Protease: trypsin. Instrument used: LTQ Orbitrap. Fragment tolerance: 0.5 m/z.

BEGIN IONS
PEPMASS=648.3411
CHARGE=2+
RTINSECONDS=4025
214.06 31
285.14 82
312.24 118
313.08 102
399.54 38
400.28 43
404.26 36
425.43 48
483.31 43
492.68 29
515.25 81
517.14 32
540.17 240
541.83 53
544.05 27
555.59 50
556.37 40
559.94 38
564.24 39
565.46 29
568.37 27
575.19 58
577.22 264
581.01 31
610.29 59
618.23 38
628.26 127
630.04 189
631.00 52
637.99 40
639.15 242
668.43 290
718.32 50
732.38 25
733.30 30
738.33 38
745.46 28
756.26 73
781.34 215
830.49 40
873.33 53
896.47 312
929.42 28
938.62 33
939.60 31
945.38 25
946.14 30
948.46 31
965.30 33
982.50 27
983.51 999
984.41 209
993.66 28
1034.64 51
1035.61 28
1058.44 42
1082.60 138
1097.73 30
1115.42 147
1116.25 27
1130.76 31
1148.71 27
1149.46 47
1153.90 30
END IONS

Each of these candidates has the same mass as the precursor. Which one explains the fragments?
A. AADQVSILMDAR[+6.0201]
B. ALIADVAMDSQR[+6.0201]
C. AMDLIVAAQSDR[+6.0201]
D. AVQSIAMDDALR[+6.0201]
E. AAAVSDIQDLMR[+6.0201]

AAAVSDIQDLMR[+6.0201], option E.

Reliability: 99%
Fragment matches:
ion	m/z
y8	983.51
y7	896.47
y5	668.43
y10^2	577.22
parent-H2O^2	639.15
y4	540.17
y6	781.34
b11	1115.42
y9	1082.60
b7	628.26
y2	312.24
a4	285.14
b6	515.25
b8	756.26
b7-H2O	610.29
b5	400.28
b8-H2O	738.33
b3	214.06
b11 13C	1116.25